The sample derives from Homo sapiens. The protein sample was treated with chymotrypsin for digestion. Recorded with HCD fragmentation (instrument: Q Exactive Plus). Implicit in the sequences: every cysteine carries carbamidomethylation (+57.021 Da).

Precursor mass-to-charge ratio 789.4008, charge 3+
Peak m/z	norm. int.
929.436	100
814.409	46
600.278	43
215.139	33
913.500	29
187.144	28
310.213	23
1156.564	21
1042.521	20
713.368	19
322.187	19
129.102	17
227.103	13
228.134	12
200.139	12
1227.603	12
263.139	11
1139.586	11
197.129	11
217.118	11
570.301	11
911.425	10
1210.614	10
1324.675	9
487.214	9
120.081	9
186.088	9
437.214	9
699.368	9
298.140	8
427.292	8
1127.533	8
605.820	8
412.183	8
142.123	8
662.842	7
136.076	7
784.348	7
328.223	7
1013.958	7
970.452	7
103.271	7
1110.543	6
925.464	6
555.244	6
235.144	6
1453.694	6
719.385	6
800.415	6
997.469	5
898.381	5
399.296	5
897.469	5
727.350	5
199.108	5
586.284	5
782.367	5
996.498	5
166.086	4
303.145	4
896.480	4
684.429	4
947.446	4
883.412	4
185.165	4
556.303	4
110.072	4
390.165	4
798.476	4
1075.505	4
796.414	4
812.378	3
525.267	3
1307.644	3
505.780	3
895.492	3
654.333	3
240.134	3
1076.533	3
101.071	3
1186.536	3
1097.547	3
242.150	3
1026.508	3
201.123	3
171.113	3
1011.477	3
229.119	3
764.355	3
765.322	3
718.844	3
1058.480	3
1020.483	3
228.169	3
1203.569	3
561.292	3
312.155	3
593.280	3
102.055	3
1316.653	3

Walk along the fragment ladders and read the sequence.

Converting the precursor at m/z 789.4008 (3+) to neutral mass gives 2365.181 Da.

The y series is read from the C-terminus and starts from water plus a proton (19.018):
y1 166.086: +147.068 = F
y2 322.187: +156.101 = R
y3 437.214: +115.027 = D
y4 600.278: +163.064 = Y
y5 713.368: +113.090 = L/I
y6 814.409: +101.041 = T
y7 929.436: +115.027 = D
y8 1042.521: +113.085 = L/I
y9 1156.564: +114.043 = N
y10 1227.603: +71.039 = A
y12 1453.694: +226.091 = a mass that would fit E + P
Last y ion to MH+: 912.49 = an unresolved gap

b series, reading in from the N-terminus, initial value a proton (1.007):
b2 215.139: +214.132 = a mass that would fit L/I + T
b3 328.223: +113.084 = L/I
b4 427.292: +99.069 = V
b6 684.429: +257.137 = a mass that would fit E + K, or R + T
b7 798.476: +114.047 = N
b8 913.500: +115.024 = D
b10 1139.586: +226.086 = a mass that would fit E + P
b12 1324.675: +185.089 = a mass that would fit A + N, or G + Q

Sequence with mass gaps: [214.132 Da]LV[257.137 Da]ND[226.086 Da]ANLDTLYDRF. L is written for L/I.

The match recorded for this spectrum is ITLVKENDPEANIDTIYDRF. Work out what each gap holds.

214.132: IT, 214.132 by calculation
257.137: KE, 257.138 by calculation
226.086: PE, 226.095 by calculation
Whole peptide: calculated 2365.180 Da, measured 2365.181.

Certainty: very high, 99%
Fragment assignments: y7 at 929.436, y6 at 814.409, y4 at 600.278, b2 at 215.139, b8 at 913.500, a2 at 187.144, b3-18 at 310.213, y9 at 1156.564, y8 at 1042.521, y5 at 713.368, y2 at 322.187, internal-PE at 227.103, internal-NI at 228.134, internal-NI-28 at 200.139, y10 at 1227.603, b10 at 1139.586, b2-18 at 197.129, b10^2+ at 570.301, y7-18 at 911.425, b12 at 1324.675, internal-KEND at 487.214, immonium F at 120.081, internal-AN at 186.088, y3 at 437.214, internal-PEA at 298.140, b4 at 427.292, b11^2+ at 605.820, internal-PEAN at 412.183, b12^2+ at 662.842, immonium Y at 136.076, b3 at 328.223, y16^2+ at 970.452, y12 at 1453.694, b13^2+ at 719.385, a4 at 399.296, y12^2+ at 727.350, internal-PE-28 at 199.108, y1 at 166.086, b8-17 at 896.480, b6 at 684.429, b7 at 798.476, internal-PEANI at 525.267, b12-17 at 1307.644, b9^2+ at 505.780, b8-18 at 895.492, b12-17^2+ at 654.333, y18^2+ at 1076.533, internal-ID-28 at 201.123, y17-17^2+ at 1011.477, internal-ID at 229.119, y12-17^2+ at 718.844, internal-VK at 228.169, b10-18^2+ at 561.292, immonium E at 102.055